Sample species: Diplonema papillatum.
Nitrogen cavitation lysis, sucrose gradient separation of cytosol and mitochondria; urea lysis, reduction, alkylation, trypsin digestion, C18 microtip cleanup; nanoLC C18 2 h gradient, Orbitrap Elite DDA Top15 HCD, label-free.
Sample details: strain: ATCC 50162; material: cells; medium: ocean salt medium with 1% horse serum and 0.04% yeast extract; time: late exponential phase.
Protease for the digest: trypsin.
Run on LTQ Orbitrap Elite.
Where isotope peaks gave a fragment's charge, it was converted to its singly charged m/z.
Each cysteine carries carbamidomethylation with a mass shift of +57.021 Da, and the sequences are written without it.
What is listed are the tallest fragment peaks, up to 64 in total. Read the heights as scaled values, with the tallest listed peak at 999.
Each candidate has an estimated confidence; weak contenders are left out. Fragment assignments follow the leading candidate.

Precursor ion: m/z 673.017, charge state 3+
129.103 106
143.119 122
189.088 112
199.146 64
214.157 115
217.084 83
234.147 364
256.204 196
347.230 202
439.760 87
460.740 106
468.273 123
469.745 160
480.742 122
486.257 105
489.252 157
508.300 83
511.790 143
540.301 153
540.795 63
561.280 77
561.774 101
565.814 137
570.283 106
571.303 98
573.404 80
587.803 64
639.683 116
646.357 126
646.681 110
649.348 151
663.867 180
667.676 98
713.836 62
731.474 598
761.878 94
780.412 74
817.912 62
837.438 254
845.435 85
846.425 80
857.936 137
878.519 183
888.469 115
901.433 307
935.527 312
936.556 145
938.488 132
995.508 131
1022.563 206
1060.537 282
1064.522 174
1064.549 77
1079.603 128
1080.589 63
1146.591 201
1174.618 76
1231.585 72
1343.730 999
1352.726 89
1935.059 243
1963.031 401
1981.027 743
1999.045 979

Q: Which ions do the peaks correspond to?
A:
234.147  y2+
347.230  y3+
573.404  y5+
731.474  y7+
878.519  y8+
439.760  y8++
935.527  y9+
468.273  y9++
1022.563  y10+
511.790  y10++
1079.603  y11+
540.301  y11++
888.469  y19++
780.412  b8+
837.438  b9+
938.488  b10+
469.745  b10++
995.508  b11+
570.283  b13++
129.103  y1-H2O+
508.300  y11-CH4SO++
649.348  b6-NH3+
460.740  b10-H2O++
489.252  b11-H2O++
1064.522  b12-H2O+
561.280  b13-H2O++
561.774  b13-NH3++
713.836  b16-H2O++
214.157  a2+
540.795  y11++ isotope
1080.589  y11+ isotope

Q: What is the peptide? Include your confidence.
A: {"QLSHSLGGGTGSGM[Oxidation]GTLLISK": 0.99}

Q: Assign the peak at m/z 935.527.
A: m/z 935.527 represents y9+, namely the last 9 residues (GMGTLLISK), charge 1+.

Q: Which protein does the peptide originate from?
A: Tubulin beta chain (Btub, D9YM19), residues 127 to 147.